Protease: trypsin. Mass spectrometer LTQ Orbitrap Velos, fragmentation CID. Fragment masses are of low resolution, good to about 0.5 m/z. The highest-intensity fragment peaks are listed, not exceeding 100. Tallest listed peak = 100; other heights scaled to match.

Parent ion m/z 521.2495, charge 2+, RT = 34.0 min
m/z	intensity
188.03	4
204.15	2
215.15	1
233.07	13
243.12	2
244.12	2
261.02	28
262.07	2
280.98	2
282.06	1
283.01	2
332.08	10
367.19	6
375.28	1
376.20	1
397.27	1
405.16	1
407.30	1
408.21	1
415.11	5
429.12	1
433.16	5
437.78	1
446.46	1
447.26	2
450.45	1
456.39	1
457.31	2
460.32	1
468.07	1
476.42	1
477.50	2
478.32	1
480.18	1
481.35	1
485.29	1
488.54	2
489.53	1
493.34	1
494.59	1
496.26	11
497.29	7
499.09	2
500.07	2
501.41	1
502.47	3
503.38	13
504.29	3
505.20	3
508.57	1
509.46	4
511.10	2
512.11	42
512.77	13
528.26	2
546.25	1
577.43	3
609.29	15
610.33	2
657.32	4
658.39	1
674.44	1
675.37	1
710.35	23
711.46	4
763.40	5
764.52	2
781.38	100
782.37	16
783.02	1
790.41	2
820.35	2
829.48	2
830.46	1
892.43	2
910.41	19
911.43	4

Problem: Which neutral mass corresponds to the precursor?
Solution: 1040.484 Da, obtained as 2 × (m/z − 1.00728).

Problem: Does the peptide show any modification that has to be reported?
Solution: No, none.

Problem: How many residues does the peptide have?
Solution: 9 amino acid residues.

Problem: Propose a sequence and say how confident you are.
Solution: MEATIEYGK [0.99]

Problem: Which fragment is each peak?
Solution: y(7) at 781.38, parent-H2O(2+) at 512.11, b(2) at 261.02, y(6) at 710.35, y(8) at 910.41, y(7) iso1 at 782.37, y(5) at 609.29, a(2) at 233.07, y(4) at 496.26, b(3) at 332.08, y(3) at 367.19, b(4) at 433.16, b(4)-H2O at 415.11, y(7)-H2O at 763.40, y(6) iso1 at 711.46, y(8) iso1 at 911.43, b(6)-H2O at 657.32, y(5) iso1 at 610.33, y(7)-H2O iso1 at 764.52, b(6)-H2O iso1 at 658.39

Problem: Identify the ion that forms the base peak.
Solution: The peak at m/z 781.38 is the ion y(7), which here means the last 7 residues (ATIEYGK), charge 1+.

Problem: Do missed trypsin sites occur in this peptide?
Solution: No missed sites.

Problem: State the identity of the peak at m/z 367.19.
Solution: m/z 367.19 corresponds to y(3), i.e. the last 3 residues (YGK), charge 1+.